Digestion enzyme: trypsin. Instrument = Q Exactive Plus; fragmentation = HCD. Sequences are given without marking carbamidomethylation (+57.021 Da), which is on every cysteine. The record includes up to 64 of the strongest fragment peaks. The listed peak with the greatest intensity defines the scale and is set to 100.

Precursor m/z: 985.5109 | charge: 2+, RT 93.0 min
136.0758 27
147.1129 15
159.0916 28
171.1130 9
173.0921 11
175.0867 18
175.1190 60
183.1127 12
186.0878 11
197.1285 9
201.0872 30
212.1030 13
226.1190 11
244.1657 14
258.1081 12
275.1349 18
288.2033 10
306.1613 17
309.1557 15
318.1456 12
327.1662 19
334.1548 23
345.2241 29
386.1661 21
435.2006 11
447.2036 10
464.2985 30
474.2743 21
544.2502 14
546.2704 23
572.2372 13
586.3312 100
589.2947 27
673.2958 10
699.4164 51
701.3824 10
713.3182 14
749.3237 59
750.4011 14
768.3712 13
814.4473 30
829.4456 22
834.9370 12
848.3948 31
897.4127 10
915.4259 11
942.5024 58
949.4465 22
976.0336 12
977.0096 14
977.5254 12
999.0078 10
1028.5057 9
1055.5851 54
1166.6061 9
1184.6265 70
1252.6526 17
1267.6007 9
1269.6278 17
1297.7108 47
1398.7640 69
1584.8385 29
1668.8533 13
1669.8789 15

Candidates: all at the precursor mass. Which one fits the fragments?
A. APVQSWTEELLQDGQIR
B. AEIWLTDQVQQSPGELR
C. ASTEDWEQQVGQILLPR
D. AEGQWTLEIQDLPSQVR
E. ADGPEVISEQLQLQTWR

D, namely AEGQWTLEIQDLPSQVR. How many b and y ions does each candidate match? 3 for A, 4 for B, 1 for C, 16 for D and 3 for E.

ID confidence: high, 99%
Ions assigned: immonium W = 159.0916, a2 = 173.0921, y1 = 175.1190, int GQ = 186.0878, b2 = 201.0872, b3 = 258.1081, b4 = 386.1661, y5 = 586.3312, b6 = 673.2958, y6 = 699.4164, b7-H2O = 768.3712, y7 = 814.4473, b8-H2O = 897.4127, b8 = 915.4259, y8 = 942.5024, b9 = 1028.5057, y9 = 1055.5851, y10 = 1184.6265, y11 = 1297.7108, y12 = 1398.7640, y13 = 1584.8385